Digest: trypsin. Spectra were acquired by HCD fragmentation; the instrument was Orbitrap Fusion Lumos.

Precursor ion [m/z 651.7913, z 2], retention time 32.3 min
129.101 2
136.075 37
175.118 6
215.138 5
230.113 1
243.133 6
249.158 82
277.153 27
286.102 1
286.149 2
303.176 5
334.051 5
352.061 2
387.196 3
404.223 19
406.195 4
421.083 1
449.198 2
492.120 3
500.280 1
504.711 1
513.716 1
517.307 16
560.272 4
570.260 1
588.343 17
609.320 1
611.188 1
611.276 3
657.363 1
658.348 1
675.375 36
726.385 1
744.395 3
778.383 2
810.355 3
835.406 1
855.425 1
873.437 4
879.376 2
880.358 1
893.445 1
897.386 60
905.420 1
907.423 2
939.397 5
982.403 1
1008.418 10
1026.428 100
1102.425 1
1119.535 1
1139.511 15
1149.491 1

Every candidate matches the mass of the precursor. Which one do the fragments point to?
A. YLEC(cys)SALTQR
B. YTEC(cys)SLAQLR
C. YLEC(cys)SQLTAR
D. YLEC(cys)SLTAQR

Candidate A: YLEC(cys)SALTQR. Matched b and y fragment ions: 14 for A, 3 for B, 11 for C and 12 for D.

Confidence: 90%
Fragment assignments:
* 175.118 = y1
* 303.176 = y2
* 404.223 = y3
* 517.307 = y4
* 588.343 = y5
* 675.375 = y6
* 897.386 = y7
* 449.198 = y7 2+
* 1026.428 = y8
* 513.716 = y8 2+
* 1139.511 = y9
* 570.260 = y9 2+
* 277.153 = b2
* 406.195 = b3
* 286.149 = y2-NH3
* 387.196 = y3-NH3
* 500.280 = y4-NH3
* 657.363 = y6-H2O
* 658.348 = y6-NH3
* 879.376 = y7-H2O
* 880.358 = y7-NH3
* 1008.418 = y8-H2O
* 504.711 = y8-H2O 2+
* 982.403 = b8-H2O
* 249.158 = a2
* 215.138 = int(LT)
* 230.113 = int(TQ)
* 243.133 = int(LE)
* 334.051 = int(EC(cys)-H2O)
* 352.061 = int(EC(cys))
* 136.075 = imm. Y